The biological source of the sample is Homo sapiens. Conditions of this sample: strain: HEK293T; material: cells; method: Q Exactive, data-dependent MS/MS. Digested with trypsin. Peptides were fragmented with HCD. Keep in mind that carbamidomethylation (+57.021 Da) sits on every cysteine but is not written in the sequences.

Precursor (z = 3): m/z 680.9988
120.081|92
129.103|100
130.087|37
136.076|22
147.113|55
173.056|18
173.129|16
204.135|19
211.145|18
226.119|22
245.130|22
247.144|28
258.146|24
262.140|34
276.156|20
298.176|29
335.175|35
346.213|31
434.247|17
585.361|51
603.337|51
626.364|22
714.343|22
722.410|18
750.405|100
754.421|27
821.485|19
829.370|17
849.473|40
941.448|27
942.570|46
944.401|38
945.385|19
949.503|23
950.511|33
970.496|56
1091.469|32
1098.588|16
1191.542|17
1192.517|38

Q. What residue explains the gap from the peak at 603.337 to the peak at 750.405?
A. The step is 147.068; phenylalanine (F) has residue mass 147.068 and matches it.

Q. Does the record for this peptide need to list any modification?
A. Affirmative: carbamylation on the N-terminus.

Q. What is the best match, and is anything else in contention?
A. (+43.01)-KRGFAFVTFDDHDTVDK - 0.98

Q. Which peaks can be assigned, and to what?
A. immonium F = 120.081, y1-H2O = 129.103, y1-NH3 = 130.087, y1 = 147.113, internal-FV = 247.144, y2 = 262.140, b5 = 603.337, y6 = 714.343, a6 = 722.410, b6 = 750.405, a7 = 821.485, y7 = 829.370, b7 = 849.473, y8 = 944.401, y9 = 1091.469, y10 = 1192.517
Probable second peptide in the scan: LRNELQTDKPFIPLVEK, charge 3, m/z 680.72; its peaks: y2 = 276.156, y5 = 585.361, b5 = 626.364, b6 = 754.421, y8 = 942.570, b8 = 970.496, b9 = 1098.588